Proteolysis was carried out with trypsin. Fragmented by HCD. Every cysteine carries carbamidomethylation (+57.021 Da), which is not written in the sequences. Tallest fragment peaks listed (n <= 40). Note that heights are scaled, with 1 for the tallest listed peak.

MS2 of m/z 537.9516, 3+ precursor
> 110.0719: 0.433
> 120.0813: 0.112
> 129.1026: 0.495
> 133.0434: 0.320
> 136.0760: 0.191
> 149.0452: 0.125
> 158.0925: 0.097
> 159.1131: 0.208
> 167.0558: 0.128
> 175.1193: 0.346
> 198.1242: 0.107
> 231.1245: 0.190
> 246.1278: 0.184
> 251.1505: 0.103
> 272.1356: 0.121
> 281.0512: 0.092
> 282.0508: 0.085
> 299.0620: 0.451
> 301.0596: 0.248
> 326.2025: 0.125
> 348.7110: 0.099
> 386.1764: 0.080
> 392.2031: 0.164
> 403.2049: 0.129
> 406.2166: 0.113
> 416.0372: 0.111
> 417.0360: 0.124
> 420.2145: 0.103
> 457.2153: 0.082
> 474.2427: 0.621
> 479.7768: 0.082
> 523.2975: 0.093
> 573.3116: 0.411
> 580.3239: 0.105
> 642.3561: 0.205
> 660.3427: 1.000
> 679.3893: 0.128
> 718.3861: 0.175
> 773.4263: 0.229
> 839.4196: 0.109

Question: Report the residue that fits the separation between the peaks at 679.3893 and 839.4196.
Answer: The match is cysteine (C) with carbamidomethylation: gap 160.0303, residue mass 160.0306.

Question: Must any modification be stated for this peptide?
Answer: No, none to report.

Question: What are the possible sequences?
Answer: SGKHIGVCISVANNR
ID confidence: 99%
Alternative assignments: none close

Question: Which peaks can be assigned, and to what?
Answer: 110.0719 H immonium, 133.0434 C(cam) immonium, 158.0925 y1-NH3, 175.1193 y1, 251.1505 internal HI, 272.1356 y2-NH3, 386.1764 y3-NH3, 392.2031 b4-H2O, 403.2049 y3, 420.2145 b8^2, 457.2153 y4-NH3, 474.2427 y4, 523.2975 b5, 573.3116 y5, 580.3239 b6, 660.3427 y6, 679.3893 b7, 773.4263 y7, 839.4196 b8